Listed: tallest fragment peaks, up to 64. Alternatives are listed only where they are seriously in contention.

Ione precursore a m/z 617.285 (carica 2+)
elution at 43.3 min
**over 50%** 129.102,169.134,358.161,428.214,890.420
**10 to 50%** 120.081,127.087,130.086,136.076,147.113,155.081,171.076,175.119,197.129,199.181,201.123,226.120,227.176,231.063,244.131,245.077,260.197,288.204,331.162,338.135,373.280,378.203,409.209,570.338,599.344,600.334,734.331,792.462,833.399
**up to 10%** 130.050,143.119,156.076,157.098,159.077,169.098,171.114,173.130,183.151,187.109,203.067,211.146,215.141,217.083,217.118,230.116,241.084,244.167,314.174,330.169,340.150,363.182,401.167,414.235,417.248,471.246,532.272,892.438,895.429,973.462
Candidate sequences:
#1 DDIGVSDDEIR (confidence 99%)
Modified residues: none
Calculated mass: 1232.5521 Da
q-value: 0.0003
Precursor neutral mass: 1232.555 Da
Labelled peaks: y1 = 175.119; a2 = 203.067; b2 = 231.063; y2 = 288.204; b4 = 401.167; y3 = 417.248; y4 = 532.272; y6 = 734.331; y7 = 833.399; y8 = 890.420

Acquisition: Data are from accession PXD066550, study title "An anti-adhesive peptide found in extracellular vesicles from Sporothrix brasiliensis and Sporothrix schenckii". The sample derives from Sporothrix sp. Protease used: trypsin. Measured on Orbitrap Exploris 480 (HCD).